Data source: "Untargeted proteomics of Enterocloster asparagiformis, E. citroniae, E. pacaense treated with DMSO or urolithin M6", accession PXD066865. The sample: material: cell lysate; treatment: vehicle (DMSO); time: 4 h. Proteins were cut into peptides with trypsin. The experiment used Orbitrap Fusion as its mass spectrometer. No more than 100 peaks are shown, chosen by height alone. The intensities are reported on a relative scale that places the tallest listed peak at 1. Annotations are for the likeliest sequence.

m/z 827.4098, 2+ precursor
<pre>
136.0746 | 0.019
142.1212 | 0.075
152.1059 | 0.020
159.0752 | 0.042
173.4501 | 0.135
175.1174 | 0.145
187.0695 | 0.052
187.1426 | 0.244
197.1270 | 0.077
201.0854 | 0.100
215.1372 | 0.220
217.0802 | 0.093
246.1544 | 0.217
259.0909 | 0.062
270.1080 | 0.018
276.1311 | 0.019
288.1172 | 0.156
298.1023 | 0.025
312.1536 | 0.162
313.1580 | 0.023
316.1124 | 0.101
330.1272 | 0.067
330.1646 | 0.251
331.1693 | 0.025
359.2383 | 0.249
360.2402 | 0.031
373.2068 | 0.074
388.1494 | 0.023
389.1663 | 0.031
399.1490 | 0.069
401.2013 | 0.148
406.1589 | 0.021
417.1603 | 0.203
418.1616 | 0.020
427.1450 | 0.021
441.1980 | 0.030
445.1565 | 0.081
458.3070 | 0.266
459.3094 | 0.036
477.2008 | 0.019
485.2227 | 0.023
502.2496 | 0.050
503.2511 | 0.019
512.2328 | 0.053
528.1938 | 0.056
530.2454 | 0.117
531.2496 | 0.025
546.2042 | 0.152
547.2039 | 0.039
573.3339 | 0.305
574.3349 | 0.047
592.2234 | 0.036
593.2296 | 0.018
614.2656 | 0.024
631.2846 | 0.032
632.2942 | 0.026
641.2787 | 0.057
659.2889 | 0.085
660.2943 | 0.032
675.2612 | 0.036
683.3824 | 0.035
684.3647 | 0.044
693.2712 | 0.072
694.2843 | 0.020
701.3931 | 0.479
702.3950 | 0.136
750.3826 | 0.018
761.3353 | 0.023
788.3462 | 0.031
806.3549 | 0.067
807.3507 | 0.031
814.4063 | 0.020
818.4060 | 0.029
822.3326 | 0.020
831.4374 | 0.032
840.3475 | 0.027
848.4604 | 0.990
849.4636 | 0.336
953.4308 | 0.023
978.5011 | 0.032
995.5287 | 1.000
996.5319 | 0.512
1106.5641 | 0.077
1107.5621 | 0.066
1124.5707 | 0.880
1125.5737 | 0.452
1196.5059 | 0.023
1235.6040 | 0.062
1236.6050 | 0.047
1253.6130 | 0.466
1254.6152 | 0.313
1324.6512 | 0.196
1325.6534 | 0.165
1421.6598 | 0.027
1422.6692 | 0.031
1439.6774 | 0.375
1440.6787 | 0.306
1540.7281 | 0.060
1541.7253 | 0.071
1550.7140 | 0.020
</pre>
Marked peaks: {"175.1174": "y1 +R", "246.1544": "y2 +A", "359.2383": "y3 +L", "458.3070": "y4 +V", "573.3339": "y5 +D", "701.3931": "y6 +Q", "848.4604": "y7 +F", "995.5287": "y8 +F", "1124.5707": "y9 +E", "1253.6130": "y10 +E", "1324.6512": "y11 +A", "1439.6774": "y12 +D", "1540.7281": "y13 +T", "215.1372": "b2 +IT", "330.1646": "b3 +D", "401.2013": "b4 +A", "530.2454": "b5 +E", "659.2889": "b6 +E", "806.3549": "b7 +F", "953.4308": "b8 +F", "1196.5059": "b10 +QD", "683.3824": "y6-H2O", "684.3647": "y6-NH3", "831.4374": "y7-NH3", "978.5011": "y8-NH3", "1106.5641": "y9-H2O", "1235.6040": "y10-H2O", "1421.6598": "y12-H2O", "197.1270": "b2-H2O", "312.1536": "b3-H2O", "512.2328": "b5-H2O", "641.2787": "b6-H2O", "788.3462": "b7-H2O", "187.1426": "a2", "373.2068": "a4", "502.2496": "a5", "818.4060": "prec-H2O^2+", "159.0752": "internal DA-CO", "187.0695": "internal DA", "201.0854": "internal AE", "217.0802": "internal TD", "259.0909": "internal EE", "270.1080": "internal TDA-H2O", "276.1311": "internal FQ", "288.1172": "internal TDA", "298.1023": "internal DAE-H2O", "316.1124": "internal DAE", "330.1272": "internal AEE", "388.1494": "internal EEF-H2O", "406.1589": "internal EEF", "417.1603": "internal TDAE", "445.1565": "internal DAEE", "313.1580": "b3-H2O isotope", "331.1693": "b3 isotope", "360.2402": "y3 isotope", "418.1616": "internal TDAE isotope", "459.3094": "y4 isotope", "503.2511": "a5 isotope", "531.2496": "b5 isotope", "574.3349": "y5 isotope", "660.2943": "b6 isotope", "702.3950": "y6 isotope", "849.4636": "y7 isotope", "996.5319": "y8 isotope", "1107.5621": "y9-H2O isotope", "1125.5737": "y9 isotope", "1236.6050": "y10-H2O isotope", "1254.6152": "y10 isotope", "1325.6534": "y11 isotope", "1422.6692": "y12-H2O isotope", "1440.6787": "y12 isotope", "1541.7253": "y13 isotope"}
Proposed peptide: ITDAEEFFQDVLAR
Match confidence: confident, 99%
Molecular formula: C74H112N18O25
Calculated monoisotopic mass: 1652.8046 Da
Cleavages seen: 13 of 13
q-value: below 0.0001
From protein: Fructose PTS transporter subunit IIA (WMQ36_17030, A0ABV1DA88)
Neutral mass: 1652.805 Da